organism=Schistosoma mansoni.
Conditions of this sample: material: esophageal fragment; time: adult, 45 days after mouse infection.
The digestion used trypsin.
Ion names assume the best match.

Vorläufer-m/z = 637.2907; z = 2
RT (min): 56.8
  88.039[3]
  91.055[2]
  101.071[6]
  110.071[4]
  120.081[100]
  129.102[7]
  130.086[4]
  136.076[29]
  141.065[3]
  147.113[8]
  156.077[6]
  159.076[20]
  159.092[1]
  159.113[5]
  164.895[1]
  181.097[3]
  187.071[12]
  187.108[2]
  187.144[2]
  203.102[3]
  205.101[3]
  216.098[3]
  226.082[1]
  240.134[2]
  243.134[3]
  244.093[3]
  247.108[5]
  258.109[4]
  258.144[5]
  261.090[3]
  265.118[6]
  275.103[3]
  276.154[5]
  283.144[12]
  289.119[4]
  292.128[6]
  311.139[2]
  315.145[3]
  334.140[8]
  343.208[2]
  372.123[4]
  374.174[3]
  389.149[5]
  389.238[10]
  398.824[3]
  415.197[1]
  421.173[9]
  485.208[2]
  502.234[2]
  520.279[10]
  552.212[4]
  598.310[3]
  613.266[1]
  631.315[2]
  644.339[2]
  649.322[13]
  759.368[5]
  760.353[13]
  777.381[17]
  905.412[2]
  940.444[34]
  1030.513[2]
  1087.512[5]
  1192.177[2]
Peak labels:
y1 147.11
y2 276.15
y3 389.24
y4 520.28
y5 649.32
y6 777.38
y7 940.44
y8 1087.51
b2 187.07
b3 334.14
y1-H2O 129.10
y1-NH3 130.09
y2-H2O 258.14
y5-H2O 631.32
y6-H2O 759.37
y6-NH3 760.35
a1 88.04
a2 159.08
internal LE 243.13
internal QE 258.11
internal EM 261.09
internal FY-CO 283.14
internal YQ 292.13
internal FY 311.14
internal EML 374.17
internal QEM 389.15
internal YQE 421.17
internal QEML 502.23
internal YQEM 552.21
imm Q 101.07
imm F 120.08
imm Y 136.08
Suggested sequence: DAFYQEMLEK
Estimated confidence: secure
Calculated monoisotopic mass: 1272.5696 Da; Precursor mass error: -2.2 ppm